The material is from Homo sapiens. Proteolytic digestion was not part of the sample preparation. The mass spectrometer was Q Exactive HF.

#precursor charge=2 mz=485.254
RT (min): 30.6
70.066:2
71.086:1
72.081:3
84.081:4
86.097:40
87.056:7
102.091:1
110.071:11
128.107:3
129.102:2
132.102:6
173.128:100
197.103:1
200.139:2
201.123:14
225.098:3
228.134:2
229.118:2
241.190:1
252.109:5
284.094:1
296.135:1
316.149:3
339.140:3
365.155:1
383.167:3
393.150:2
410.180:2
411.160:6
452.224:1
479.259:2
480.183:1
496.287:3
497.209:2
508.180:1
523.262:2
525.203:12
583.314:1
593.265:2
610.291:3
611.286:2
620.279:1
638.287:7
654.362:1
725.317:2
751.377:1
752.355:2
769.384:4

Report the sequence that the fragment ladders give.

Neutral mass 968.493 Da (precursor m/z 485.254, 2+).

The y series is read from the C-terminus and starts from water plus a proton (19.018):
y1 132.102: +113.084 = L/I
y ion 496.287: +364.185 = an unresolved gap
y ion 583.314: +87.027 = S
y ion 654.362: +71.048 = A
y ion 769.384: +115.022 = D
Remaining mass between the last y ion and MH+: 200.12 = perhaps L/I + S, or T + V (order unknown)

The b ions, taken from the N-terminus, build up from a proton (1.007):
b2 201.123: +200.116 = perhaps L/I + S, or T + V (order unknown)
b3 316.149: +115.026 = D
b ion 611.286: +295.137 = an unresolved gap
b ion 725.317: +114.031 = N
Whole peptide (MH+, less water) minus the last b ion: 226.17 = maybe L/I + L/I

The complement of y 496.287 lies 137.06 from b 611.286: H
The complement of y 132.102 lies 113.09 from b 725.317: L/I

These singly charged ions give only part of the sequence: <gap 200.116>DASHNLL. Read L as L or I.

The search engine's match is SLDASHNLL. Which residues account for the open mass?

200.116: SL, 200.116 by calculation
Peptide mass: 968.493 Da (calculated).

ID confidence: 99%
Peaks accounted for:
86.097  L/I immonium
87.056  N immonium
110.071  H immonium
132.102  y1
173.128  a2
197.103  internal-SH-CO
200.139  internal-NL-CO
201.123  b2
225.098  internal-SH
228.134  internal-NL
229.118  internal-LD
252.109  internal-HN
296.135  internal-ASH
316.149  b3
339.140  internal-SHN
410.180  internal-ASHN
411.160  internal-DASH
452.224  internal-SHNL
479.259  y4-NH3
496.287  y4
583.314  y5
593.265  b6-H2O
611.286  b6
654.362  y6
725.317  b7
751.377  y7-H2O
752.355  y7-NH3
769.384  y7